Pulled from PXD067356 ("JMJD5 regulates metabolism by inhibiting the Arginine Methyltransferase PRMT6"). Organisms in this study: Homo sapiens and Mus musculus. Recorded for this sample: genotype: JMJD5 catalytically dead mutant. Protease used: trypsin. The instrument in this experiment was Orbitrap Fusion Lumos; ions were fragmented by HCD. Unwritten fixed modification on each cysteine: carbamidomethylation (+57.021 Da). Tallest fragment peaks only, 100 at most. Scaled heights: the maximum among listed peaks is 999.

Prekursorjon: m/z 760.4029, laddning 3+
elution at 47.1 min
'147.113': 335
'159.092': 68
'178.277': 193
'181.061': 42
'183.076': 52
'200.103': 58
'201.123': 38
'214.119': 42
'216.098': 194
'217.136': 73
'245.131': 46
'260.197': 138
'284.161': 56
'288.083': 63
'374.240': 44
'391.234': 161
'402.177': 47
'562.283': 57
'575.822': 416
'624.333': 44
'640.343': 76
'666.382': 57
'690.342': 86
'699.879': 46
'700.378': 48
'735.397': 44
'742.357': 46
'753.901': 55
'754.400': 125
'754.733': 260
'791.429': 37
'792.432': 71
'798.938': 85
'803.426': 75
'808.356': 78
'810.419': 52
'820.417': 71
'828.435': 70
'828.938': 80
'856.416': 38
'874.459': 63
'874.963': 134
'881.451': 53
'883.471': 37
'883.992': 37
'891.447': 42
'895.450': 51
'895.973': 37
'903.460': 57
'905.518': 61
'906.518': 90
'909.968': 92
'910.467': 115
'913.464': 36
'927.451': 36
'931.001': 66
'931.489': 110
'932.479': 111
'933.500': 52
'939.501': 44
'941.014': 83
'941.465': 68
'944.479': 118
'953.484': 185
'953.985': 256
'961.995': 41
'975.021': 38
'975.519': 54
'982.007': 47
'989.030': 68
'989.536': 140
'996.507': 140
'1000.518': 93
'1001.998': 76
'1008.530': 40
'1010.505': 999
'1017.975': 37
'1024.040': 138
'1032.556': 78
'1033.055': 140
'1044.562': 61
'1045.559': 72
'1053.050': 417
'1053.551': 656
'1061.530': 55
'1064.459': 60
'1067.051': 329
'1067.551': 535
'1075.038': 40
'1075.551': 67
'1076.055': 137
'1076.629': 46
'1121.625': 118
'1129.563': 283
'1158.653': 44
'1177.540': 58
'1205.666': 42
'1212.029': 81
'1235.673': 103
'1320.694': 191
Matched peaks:
b16(2+) 1010.505
b17(2+) M+1 1067.551
y9(2+) 575.822
y1 147.113
b17(2+) 1067.051
b9 1129.563
prec-17(3+) 754.733
b15(2+) M+1 953.985
b2 216.098
b15(2+) 953.484
y16(2+) M+1 1033.055
y2 260.197
y16-17(2+) 1024.040
prec-18(3+) 754.400
b15-18(2+) 944.479
b14(2+) M+1 910.467
b8 1000.518
b14(2+) 909.968
b13(2+) M+1 828.938
y16(2+) 1032.556
y10(2+) 640.343
b16-17(2+) 1001.998
b13(2+) 828.435
W immonium 159.092
y15-17(2+) 931.001
y14-17(2+) 874.459
y7 881.451
y6 810.419
b11(2+) M+1 700.378
b3 402.177
b11(2+) 699.879
b12(2+) 735.397
y3 374.240
y5 624.333
internal IS 201.123
Peptide: SQWISRIEELRAWYSNIK, very high
Calculated mass: 2278.1859 Da | Share of listed intensity explained: 51% | Protein match: TBC1 domain family member 5 (TBC1D5, Q92609) | Species: Homo sapiens | Residues whose order the peaks leave open: S1-Q2, I4-E8, L10-R11
Further peaks fit a co-eluting peptide: TSLPPGLPTQELLQIQASQEK (3+), giving y5 562.283, b7 666.382, y6 690.342, y7 803.426, y8 931.489, y9 1044.562